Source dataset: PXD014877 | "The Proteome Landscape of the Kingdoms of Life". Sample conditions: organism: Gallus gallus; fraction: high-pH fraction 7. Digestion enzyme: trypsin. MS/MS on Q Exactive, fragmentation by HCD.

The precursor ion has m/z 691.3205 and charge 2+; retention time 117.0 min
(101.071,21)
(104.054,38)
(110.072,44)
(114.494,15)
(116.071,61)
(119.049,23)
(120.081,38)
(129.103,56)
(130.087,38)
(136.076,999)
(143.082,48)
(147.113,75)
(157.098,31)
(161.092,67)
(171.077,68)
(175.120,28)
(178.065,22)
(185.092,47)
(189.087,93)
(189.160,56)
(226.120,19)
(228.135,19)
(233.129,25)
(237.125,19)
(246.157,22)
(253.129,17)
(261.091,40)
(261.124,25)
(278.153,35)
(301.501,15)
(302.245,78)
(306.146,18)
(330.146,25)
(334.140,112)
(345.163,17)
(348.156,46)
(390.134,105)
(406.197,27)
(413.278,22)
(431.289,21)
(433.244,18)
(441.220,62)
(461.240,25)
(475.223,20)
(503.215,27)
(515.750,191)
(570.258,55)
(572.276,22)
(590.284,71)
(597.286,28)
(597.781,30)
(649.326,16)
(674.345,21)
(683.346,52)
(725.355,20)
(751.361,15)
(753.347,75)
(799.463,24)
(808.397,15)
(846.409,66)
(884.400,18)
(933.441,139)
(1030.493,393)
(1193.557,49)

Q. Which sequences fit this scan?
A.
1. STYPSYLEYMK (firm, 99%)

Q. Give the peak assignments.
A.
104.054: immonium M
129.103: y1-H2O
130.087: y1-NH3
136.076: immonium Y
147.113: y1
157.098: PS-CO internal
161.092: a2
171.077: b2-H2O
185.092: PS internal
189.087: b2
261.124: y2-NH3
278.153: y2
330.146: YPS-H2O internal
334.140: b3-H2O
348.156: YPS internal
406.197: YLE internal
441.220: y3
461.240: PSYL internal
515.750: y8 2+
570.258: y4
590.284: PSYLE internal
597.286: y9 2+
683.346: y5
753.347: PSYLEY internal
846.409: y6
933.441: y7
1030.493: y8
1193.557: y9

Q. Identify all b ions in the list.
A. b2.

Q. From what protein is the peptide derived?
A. catechol O-methyltransferase (COMT, A0A8V1A5Z7, Gallus gallus), residues 259 to 269.